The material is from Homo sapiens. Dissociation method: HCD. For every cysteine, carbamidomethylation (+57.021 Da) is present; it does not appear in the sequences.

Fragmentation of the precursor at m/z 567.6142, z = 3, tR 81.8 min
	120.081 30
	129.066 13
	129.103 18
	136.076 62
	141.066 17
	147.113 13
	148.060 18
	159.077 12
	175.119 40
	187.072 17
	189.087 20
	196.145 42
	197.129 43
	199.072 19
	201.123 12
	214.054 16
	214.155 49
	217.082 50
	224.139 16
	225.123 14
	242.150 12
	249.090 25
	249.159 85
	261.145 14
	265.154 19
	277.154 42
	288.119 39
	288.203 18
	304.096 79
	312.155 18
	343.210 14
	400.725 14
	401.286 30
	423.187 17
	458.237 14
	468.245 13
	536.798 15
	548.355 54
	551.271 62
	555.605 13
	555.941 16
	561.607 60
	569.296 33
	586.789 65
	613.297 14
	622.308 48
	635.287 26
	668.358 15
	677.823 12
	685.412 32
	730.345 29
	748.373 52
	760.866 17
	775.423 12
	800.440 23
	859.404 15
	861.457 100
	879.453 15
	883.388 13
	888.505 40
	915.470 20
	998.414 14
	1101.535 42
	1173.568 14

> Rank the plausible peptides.
QLSEAAGEDDHFLIR
ID confidence: 0.99
Alternatives: none

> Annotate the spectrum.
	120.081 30 [immonium F]
	129.066 13 [AG internal]
	129.103 18 [n/a]
	136.076 62 [n/a]
	141.066 17 [n/a]
	147.113 13 [n/a]
	148.060 18 [n/a]
	159.077 12 [GE-CO internal]
	175.119 40 [y1]
	187.072 17 [GE internal]
	189.087 20 [SE-CO internal]
	196.145 42 [n/a]
	197.129 43 [n/a]
	199.072 19 [SE-H2O internal]
	201.123 12 [LS internal]
	214.054 16 [n/a]
	214.155 49 [a2]
	217.082 50 [SE internal]
	224.139 16 [b2-H2O]
	225.123 14 [b2-NH3]
	242.150 12 [b2]
	249.090 25 [n/a]
	249.159 85 [n/a]
	261.145 14 [n/a]
	265.154 19 [n/a]
	277.154 42 [n/a]
	288.119 39 [SEA internal]
	288.203 18 [y2]
	304.096 79 [n/a]
	312.155 18 [b3-NH3]
	343.210 14 [y5++]
	400.725 14 [y6++]
	401.286 30 [y3]
	423.187 17 [n/a]
	458.237 14 [y7++]
	468.245 13 [n/a]
	536.798 15 [n/a]
	548.355 54 [y4]
	551.271 62 [y9++]
	555.605 13 [n/a]
	555.941 16 [n/a]
	561.607 60 [prec-H2O+++]
	569.296 33 [n/a]
	586.789 65 [y10++]
	613.297 14 [y11-H2O++]
	622.308 48 [y11++]
	635.287 26 [n/a]
	668.358 15 [n/a]
	677.823 12 [y12-H2O++]
	685.412 32 [y5]
	730.345 29 [y13++]
	748.373 52 [n/a]
	760.866 17 [n/a]
	775.423 12 [n/a]
	800.440 23 [y6]
	859.404 15 [n/a]
	861.457 100 [n/a]
	879.453 15 [n/a]
	883.388 13 [b9-H2O]
	888.505 40 [n/a]
	915.470 20 [y7]
	998.414 14 [b10-H2O]
	1101.535 42 [y9]
	1173.568 14 [n/a]

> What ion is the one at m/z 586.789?
At m/z 586.789: y10++, corresponding to the last 10 residues (AGEDDHFLIR), charge 2+.

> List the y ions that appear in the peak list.
y1, y2, y3, y4, y5, y6, y7, y9, y10, y11 and y13.

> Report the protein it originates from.
RAB7A-interacting MON1-CCZ1 complex subunit 1 (RIMOC1, A6NDU8), residues 25 to 39.

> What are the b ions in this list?
b2.